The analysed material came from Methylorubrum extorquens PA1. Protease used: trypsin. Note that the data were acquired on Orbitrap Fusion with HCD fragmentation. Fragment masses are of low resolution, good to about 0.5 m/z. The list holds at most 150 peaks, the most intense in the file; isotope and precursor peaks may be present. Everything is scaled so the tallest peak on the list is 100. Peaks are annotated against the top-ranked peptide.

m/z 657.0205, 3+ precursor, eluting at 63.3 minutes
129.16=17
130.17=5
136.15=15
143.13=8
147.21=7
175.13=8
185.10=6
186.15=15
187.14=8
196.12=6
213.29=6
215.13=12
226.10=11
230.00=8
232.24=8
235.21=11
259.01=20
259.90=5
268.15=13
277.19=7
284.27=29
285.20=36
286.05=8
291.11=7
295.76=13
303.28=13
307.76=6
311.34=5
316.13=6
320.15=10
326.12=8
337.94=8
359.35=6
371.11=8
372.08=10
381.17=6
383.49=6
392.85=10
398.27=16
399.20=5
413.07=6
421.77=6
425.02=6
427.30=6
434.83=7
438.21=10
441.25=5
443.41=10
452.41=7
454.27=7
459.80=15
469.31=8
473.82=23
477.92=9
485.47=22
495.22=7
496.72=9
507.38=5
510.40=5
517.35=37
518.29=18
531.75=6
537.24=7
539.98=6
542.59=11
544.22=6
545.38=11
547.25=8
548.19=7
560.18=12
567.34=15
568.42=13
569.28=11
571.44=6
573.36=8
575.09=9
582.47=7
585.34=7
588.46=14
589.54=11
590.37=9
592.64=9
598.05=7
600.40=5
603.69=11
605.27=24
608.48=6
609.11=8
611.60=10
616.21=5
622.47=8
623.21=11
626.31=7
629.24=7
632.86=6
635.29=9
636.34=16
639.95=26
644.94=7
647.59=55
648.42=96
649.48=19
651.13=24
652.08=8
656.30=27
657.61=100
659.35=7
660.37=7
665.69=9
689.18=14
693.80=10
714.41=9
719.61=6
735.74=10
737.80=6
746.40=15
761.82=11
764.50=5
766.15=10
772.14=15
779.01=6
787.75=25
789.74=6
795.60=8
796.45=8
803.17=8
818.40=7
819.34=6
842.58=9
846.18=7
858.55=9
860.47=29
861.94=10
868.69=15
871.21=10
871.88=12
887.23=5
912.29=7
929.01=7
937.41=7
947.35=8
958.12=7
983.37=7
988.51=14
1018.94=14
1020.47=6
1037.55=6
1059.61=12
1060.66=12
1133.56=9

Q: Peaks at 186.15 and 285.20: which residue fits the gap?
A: The peaks are 99.05 apart, matching valine (V) with residue mass 99.07.

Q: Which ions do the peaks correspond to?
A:
- y1 +R, 175.13
- y2 +G, 232.24
- y5 +PTS, 517.35
- y6 +A, 588.46
- y9 +GNT, 860.47
- y10 +Q, 988.51
- y11 +A, 1059.61
- y13++ +TQ, 644.94
- b2 +NA, 186.15
- b3 +V, 285.20
- b4 +I, 398.27
- b5 +A, 469.31
- y2-NH3, 215.13
- b3-NH3, 268.15
- b8-H2O, 764.50
- b4 13C, 399.20

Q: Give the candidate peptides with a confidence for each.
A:
- NAVIAVLTQAQGNTAPTSGR (99%)

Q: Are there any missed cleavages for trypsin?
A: Zero missed sites.

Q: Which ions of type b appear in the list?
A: b2, b3, b4 and b5.

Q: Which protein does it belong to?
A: Methyl-accepting chemotaxis protein (KEC54_15885, A0A2N9AQD0), residues 89 to 108.